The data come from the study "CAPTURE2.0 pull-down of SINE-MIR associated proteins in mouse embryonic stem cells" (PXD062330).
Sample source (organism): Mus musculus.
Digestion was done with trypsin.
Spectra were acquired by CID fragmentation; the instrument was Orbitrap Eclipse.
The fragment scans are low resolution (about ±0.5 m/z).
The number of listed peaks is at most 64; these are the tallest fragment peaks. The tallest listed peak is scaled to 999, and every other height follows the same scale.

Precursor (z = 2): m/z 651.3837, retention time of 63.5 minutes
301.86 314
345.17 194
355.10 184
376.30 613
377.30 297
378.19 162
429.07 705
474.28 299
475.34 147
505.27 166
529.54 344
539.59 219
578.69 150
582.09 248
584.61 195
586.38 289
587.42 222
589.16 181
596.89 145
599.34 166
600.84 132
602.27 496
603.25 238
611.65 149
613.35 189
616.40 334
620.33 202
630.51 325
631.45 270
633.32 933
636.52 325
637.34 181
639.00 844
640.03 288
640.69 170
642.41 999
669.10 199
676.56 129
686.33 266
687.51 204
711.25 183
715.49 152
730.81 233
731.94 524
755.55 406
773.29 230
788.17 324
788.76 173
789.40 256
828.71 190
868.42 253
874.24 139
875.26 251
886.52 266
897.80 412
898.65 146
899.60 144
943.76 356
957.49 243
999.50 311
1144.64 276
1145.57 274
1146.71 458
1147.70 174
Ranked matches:
#1 [TMT6plex]-DELVSILQR [firm, 99%]
Error: -1.9 ppm
Bonds covered: 7 of 8
Protein match: Origin recognition complex subunit 3 (Orc3, Q9JK30)
Observed mass: 1300.753 Da
Identified fragments: {"y4+": 529.54, "y5+": 616.40, "y6+": 715.49, "y7+": 828.71, "y8+": 957.49, "b1+": 345.17, "b2+": 474.28, "b4+": 686.33, "b5+": 773.29, "b6+": 886.52, "b7+": 999.50, "y5-NH3+": 599.34, "precursor-H2O++": 642.41}